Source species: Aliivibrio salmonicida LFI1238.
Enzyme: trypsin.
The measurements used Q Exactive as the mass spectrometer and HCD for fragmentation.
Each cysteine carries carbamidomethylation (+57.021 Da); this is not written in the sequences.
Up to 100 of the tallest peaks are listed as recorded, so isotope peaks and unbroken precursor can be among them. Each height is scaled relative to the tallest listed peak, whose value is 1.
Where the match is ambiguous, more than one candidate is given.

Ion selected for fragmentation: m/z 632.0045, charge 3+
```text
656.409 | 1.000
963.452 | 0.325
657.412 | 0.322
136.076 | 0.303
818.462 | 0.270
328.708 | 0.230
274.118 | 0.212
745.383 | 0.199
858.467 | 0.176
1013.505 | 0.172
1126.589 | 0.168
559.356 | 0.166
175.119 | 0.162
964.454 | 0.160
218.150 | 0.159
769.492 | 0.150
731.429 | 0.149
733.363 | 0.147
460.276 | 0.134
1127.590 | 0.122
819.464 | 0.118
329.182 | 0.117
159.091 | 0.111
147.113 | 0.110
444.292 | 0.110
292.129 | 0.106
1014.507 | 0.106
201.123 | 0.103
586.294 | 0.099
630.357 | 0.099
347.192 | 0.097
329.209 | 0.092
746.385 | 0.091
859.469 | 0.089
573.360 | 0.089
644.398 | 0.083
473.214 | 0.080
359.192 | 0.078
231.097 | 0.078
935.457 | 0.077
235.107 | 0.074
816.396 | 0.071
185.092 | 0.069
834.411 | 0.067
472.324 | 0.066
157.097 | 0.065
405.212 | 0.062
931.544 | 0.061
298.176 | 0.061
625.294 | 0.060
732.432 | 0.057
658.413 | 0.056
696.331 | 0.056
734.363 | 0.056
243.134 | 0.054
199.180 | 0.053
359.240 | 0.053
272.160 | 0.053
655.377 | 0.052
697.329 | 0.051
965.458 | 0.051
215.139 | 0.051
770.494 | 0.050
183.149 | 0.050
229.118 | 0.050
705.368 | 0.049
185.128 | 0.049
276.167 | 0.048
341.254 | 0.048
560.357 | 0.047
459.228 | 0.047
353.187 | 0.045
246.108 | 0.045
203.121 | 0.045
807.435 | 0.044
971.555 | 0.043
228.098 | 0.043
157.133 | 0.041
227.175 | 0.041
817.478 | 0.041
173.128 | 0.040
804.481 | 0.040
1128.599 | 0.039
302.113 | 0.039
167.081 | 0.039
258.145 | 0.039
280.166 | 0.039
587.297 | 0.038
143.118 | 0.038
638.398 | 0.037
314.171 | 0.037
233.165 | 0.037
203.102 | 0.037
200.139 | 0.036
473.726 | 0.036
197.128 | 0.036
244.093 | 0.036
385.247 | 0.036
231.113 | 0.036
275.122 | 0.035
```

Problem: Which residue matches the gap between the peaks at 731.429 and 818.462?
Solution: Here the gap is 87.033, a match for serine (S) with its residue mass of 87.032.

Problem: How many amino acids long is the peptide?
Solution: Residue count: 17.

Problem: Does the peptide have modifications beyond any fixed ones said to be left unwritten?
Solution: No reportable modification.

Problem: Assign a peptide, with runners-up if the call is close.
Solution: SNRDLFTELSSAIIEAK [high]

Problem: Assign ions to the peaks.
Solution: 963.45 [b8] | 818.46 [y8] | 964.45 [b8 isotope] | 218.15 [y2] | 731.43 [y7] | 733.36 [b6] | 460.28 [y4] | 819.46 [y8 isotope] | 329.18 [y3-18] | 147.11 [y1] | 201.12 [y2-17] | 586.29 [b5] | 347.19 [y3] | 573.36 [y5] | 644.40 [y6] | 473.21 [b4] | 359.19 [int. LSSA] | 935.46 [a8] | 816.40 [b7-18] | 834.41 [b7] | 931.54 [y9] | 732.43 [y7 isotope] | 734.36 [b6 isotope] | 272.16 [int. SAI] | 965.46 [b8 2nd isotope] | 705.37 [a6] | 246.11 [int. SSA] | 228.10 [int. SSA-18] | 587.30 [b5 isotope] | 314.17 [int. IEA] | 200.14 [y2-18] | 385.25 [int. SAII]

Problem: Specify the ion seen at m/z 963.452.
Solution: The identity of the m/z 963.452 peak is b8: the first 8 residues (SNRDLFTE), charge 1+.

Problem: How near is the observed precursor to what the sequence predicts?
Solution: A theoretical m/z of 632.0021 puts the error at +3.9 ppm.